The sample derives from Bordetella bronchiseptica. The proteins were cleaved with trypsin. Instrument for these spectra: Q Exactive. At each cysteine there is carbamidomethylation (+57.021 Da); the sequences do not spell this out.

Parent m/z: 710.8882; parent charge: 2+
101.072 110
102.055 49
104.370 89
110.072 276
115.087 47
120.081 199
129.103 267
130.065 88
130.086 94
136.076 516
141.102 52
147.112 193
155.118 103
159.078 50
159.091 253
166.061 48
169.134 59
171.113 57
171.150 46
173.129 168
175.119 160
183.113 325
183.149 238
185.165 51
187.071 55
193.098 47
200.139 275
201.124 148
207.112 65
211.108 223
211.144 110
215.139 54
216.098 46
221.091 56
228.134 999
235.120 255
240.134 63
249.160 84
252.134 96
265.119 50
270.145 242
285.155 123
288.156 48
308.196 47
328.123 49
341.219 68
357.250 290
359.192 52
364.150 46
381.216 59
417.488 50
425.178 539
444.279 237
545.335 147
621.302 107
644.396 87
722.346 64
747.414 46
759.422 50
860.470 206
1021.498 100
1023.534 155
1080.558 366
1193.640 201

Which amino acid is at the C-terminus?
Lysine, written K.

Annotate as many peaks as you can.
147.112 y1 +K | 357.250 y3 +PI | 444.279 y4 +S | 545.335 y5 +T | 644.396 y6 +V | 759.422 y7 +D | 860.470 y8 +T | 1023.534 y9 +Y | 1080.558 y10 +G | 1193.640 y11 +L | 228.134 b2 +IN | 341.219 b3 +L | 129.103 y1-H2O | 130.086 y1-NH3 | 211.108 b2-NH3 | 381.216 b4-NH3 | 200.139 a2 | 171.113 LG internal | 173.129 VT-CO internal | 183.113 VT-H2O internal | 183.149 PI-CO internal | 193.098 GY-CO internal | 201.124 VT internal | 211.144 PI internal | 221.091 GY internal | 265.119 YT internal | 270.145 VTS-H2O internal | 285.155 NLG internal | 288.156 VTS internal | 136.076 Y immonium

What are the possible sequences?
INLGYTDVTSPIK
Confidence: 99%

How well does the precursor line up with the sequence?
Referenced to the computed m/z of 710.8877, the error is +0.6 ppm.

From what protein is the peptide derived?
Multidrug efflux periplasmic linker protein BpeA (bpeA, A0ABR4R9J4), residues 190 to 202.

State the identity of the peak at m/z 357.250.
m/z 357.250 represents y3, namely the last 3 residues (PIK), charge 1+.